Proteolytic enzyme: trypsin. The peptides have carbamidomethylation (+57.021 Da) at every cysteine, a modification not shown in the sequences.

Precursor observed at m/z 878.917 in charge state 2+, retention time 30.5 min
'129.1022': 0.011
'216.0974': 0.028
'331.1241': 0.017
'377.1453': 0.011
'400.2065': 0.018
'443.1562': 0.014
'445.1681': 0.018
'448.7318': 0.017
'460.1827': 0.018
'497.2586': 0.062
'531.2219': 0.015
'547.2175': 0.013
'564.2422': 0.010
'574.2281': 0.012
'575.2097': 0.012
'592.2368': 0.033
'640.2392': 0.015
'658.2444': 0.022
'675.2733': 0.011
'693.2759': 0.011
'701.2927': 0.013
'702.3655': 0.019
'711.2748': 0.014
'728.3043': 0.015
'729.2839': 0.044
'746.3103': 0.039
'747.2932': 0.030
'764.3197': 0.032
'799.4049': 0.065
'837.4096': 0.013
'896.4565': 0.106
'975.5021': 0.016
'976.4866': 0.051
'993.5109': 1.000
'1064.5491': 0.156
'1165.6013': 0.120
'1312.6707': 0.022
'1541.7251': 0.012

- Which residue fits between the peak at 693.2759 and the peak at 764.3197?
  They sit 71.0438 apart, and that matches alanine (A) (residue mass 71.0371).

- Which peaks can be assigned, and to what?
  799.4049 y7; 896.4565 y8 +P; 448.7318 y8^2+; 993.5109 y9 +P; 497.2586 y9^2+; 1064.5491 y10 +A; 1165.6013 y11 +T; 1312.6707 y12 +F; 1541.7251 y14 +DN; 216.0974 b2 +SQ; 331.1241 b3 +D; 445.1681 b4 +N; 592.2368 b5 +F; 693.2759 b6 +T; 764.3197 b7 +A; 975.5021 y9-H2O; 976.4866 y9-NH3; 574.2281 b5-H2O; 575.2097 b5-NH3; 675.2733 b6-H2O; 746.3103 b7-H2O; 747.2932 b7-NH3; 564.2422 a5; 377.1453 internal-DNF

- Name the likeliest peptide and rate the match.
  SQDNFTAPPPPTNNTR (confidence 99%)